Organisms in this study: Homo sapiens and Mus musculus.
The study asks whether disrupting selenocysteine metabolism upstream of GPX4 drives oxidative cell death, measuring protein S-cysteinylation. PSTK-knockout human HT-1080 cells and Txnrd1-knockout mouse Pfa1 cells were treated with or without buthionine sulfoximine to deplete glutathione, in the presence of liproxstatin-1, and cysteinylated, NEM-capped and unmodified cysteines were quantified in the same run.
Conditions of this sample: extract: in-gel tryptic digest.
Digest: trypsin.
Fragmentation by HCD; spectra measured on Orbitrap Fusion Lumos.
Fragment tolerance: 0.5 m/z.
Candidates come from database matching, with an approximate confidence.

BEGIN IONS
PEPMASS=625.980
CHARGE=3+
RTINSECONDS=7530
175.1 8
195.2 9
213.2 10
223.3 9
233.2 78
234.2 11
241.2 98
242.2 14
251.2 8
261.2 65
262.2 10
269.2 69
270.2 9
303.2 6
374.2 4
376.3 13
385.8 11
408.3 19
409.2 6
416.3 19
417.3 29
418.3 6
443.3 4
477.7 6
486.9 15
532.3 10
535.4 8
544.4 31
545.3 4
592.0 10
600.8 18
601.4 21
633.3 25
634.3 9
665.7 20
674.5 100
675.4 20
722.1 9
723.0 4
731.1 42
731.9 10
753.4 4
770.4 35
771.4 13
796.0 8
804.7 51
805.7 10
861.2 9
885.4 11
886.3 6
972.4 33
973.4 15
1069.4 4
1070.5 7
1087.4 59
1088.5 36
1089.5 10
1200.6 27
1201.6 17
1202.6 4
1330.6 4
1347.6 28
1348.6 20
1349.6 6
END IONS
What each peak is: 175.1 -> y1, 303.2 -> y2, 417.3 -> y3, 532.3 -> y4, 633.3 -> y5, 770.4 -> y6, 385.8 -> y6²⁺, 885.4 -> y7, 443.3 -> y7²⁺, 972.4 -> y8, 486.9 -> y8²⁺, 1087.4 -> y9, 544.4 -> y9²⁺, 1200.6 -> y10, 600.8 -> y10²⁺, 1347.6 -> y11, 674.5 -> y11²⁺, 731.1 -> y12²⁺, 804.7 -> y13²⁺, 861.2 -> y14²⁺, 269.2 -> b2, 416.3 -> b3, 753.4 -> y6-NH3, 477.7 -> y8-H2O²⁺, 1069.4 -> y9-H2O, 1070.5 -> y9-NH3, 535.4 -> y9-H2O²⁺, 592.0 -> y10-H2O²⁺, 1330.6 -> y11-NH3, 251.2 -> b2-H2O, 241.2 -> a2, 418.3 -> y3+i, 634.3 -> y5+i, 771.4 -> y6+i, 886.3 -> y7+i, 973.4 -> y8+i, 1088.5 -> y9+i, 1201.6 -> y10+i, 1348.6 -> y11+i
Putative IDs: {"[+42.0106]-ILFIFIDSDHTDNQR": "moderate"}
Neutral mass: 1874.918 Da